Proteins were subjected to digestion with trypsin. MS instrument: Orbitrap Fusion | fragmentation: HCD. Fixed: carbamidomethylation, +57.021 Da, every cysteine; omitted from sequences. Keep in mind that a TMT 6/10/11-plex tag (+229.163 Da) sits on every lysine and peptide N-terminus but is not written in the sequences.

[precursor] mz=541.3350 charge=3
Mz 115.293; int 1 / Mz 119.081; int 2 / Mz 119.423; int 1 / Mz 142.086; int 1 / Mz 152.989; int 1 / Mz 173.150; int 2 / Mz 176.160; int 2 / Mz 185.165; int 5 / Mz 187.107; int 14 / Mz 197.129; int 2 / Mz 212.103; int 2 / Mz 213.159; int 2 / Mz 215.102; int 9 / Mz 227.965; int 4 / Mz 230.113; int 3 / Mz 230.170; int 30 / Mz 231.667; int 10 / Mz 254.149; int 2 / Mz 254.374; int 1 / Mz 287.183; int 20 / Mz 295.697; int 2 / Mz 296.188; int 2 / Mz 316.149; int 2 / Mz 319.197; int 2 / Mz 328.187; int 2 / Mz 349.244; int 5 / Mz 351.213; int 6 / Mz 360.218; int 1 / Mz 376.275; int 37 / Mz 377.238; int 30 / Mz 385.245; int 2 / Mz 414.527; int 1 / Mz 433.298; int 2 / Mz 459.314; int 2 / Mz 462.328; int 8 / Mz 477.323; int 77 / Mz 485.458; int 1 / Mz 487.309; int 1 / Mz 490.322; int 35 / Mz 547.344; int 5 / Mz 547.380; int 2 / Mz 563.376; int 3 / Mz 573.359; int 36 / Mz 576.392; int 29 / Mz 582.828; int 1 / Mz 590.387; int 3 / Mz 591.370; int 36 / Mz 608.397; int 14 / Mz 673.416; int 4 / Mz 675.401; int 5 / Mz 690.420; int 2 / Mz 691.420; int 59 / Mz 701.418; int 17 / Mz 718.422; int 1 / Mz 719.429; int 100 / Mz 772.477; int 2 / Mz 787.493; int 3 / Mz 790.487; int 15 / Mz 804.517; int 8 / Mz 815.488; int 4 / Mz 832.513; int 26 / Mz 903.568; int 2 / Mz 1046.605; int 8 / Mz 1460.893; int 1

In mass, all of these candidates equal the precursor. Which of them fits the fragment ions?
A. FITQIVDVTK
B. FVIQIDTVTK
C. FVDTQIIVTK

Option A. Matched fragment ions of the b and y series: 12 for A, 5 for B and 5 for C.

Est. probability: 99%
Interpreted peaks: internal IV-CO = 185.165; internal VD-CO = 187.107; internal TQ-H2O = 212.103; internal IV = 213.159; internal VD = 215.102; internal TQ = 230.113; intact tag = 230.170; internal DVT = 316.149; internal IVD = 328.187; a_1+ = 349.244; y_1+ = 376.275; b_1+ = 377.238; y_2-H2O+ = 459.314; a_2+ = 462.328; y_2+ = 477.323; b_2+ = 490.322; a_3+ = 563.376; b_3-H2O+ = 573.359; y_3+ = 576.392; b_3+ = 591.370; y_4+ = 691.420; b_4-H2O+ = 701.418; b_4+ = 719.429; y_5-H2O+ = 772.477; y_5+ = 790.487; a_5+ = 804.517; b_5-NH3+ = 815.488; b_5+ = 832.513; y_6+ = 903.568; b_7+ = 1046.605